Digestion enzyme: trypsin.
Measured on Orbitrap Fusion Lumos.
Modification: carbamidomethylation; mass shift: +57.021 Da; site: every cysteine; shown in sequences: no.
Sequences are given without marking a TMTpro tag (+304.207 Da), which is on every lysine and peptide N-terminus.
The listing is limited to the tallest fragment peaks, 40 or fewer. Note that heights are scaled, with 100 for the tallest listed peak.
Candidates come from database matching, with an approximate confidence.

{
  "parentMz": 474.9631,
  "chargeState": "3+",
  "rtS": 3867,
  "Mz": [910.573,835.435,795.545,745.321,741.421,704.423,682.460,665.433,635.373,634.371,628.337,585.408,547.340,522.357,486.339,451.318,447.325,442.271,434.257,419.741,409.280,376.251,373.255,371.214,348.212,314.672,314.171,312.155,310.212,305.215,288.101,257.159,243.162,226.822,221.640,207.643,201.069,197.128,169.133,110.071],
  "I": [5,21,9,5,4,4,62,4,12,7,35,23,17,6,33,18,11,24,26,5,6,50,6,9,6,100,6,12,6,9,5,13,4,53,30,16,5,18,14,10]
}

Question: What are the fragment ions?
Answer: 314.672 -> b3^2+, 682.460 -> y6, 628.337 -> b3, 486.339 -> y4, 221.640 -> b1^2+, 442.271 -> b1, 585.408 -> y5, 197.128 -> int(PV), 169.133 -> int(PV-CO), 257.159 -> b2^2+, 110.071 -> H immonium, 371.214 -> b4^2+, 795.545 -> y7, 305.215 -> tag ion, 310.212 -> int(LPV), 373.255 -> y3, 409.280 -> int(PVLV), 910.573 -> y8, 419.741 -> b5^2+, 741.421 -> b4, 665.433 -> y6-NH3

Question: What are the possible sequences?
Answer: HAN(+0.98)LPVLVVR [99%]

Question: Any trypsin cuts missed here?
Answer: Missed cleavages: none.

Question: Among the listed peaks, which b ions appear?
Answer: b1, b2, b3, b4 and b5.

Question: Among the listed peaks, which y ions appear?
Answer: y3, y4, y5, y6, y7 and y8.

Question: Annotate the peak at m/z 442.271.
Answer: m/z 442.271 is b1: the first residue (H), charge 1+.